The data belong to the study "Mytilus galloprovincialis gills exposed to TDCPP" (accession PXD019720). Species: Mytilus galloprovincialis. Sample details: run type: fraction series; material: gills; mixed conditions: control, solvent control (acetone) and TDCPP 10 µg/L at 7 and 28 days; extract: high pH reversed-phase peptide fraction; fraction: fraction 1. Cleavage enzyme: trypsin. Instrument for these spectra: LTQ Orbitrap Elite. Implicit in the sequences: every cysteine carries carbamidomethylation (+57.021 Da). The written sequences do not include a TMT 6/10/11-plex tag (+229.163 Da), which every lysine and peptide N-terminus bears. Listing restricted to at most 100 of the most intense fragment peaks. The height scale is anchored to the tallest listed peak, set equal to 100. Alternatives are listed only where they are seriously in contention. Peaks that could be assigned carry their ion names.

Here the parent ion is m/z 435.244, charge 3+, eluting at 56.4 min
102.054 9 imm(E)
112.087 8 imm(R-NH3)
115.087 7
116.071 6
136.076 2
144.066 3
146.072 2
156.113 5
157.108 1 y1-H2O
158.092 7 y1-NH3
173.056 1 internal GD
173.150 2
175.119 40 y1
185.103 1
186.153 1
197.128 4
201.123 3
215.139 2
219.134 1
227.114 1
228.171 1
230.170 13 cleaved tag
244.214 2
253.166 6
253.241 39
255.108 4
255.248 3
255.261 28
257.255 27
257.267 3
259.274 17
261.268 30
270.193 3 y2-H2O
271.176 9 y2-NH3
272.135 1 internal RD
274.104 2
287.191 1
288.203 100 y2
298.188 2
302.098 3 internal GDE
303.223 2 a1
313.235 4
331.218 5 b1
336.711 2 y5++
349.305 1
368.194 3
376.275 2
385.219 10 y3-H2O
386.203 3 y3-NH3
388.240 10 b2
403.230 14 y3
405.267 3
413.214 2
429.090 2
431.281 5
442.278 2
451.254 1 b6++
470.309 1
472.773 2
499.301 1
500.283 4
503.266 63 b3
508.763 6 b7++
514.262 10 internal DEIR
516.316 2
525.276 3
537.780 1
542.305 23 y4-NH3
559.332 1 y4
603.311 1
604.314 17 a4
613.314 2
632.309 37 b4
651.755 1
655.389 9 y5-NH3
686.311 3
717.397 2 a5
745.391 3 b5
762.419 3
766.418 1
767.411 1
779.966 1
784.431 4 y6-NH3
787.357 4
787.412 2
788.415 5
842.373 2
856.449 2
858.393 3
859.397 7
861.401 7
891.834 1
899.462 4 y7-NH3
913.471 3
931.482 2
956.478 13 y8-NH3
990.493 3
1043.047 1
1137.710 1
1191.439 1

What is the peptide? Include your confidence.
TGDEIRDIR [confident, 99%]

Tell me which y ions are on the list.
y1, y2, y3, y4 and y5.